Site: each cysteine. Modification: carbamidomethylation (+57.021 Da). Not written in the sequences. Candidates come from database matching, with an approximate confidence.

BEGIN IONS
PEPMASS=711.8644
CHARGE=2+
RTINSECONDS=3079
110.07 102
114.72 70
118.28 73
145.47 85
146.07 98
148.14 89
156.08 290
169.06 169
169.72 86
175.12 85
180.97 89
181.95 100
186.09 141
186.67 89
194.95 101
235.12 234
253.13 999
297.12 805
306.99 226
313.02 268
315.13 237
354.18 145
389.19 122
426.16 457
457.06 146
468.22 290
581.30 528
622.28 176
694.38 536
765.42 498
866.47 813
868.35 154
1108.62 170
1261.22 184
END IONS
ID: EGQELTALLNTPH (99%)
Molecular formula: C61H99N17O22
Protein match: Protein PALS1 (PALS1, Q8N3R9)
Location: 204-216
Taxon: Homo sapiens
Observed mass: 1421.714 Da
Order not fixed by the main ion series: E1-Q3, E4-L5
Annotated peaks: 110.07 is imm H | 156.08 is y1 | 169.06 is b2-H2O | 186.09 is internal GQ | 235.12 is y2-H2O | 253.13 is y2 | 297.12 is b3-H2O | 315.13 is b3 | 354.18 is y3 | 426.16 is b4-H2O | 468.22 is y4 | 581.30 is y5 | 694.38 is y6 | 765.42 is y7 | 866.47 is y8

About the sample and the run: In terms of species, the sample is from Homo sapiens. Fragmentation: HCD.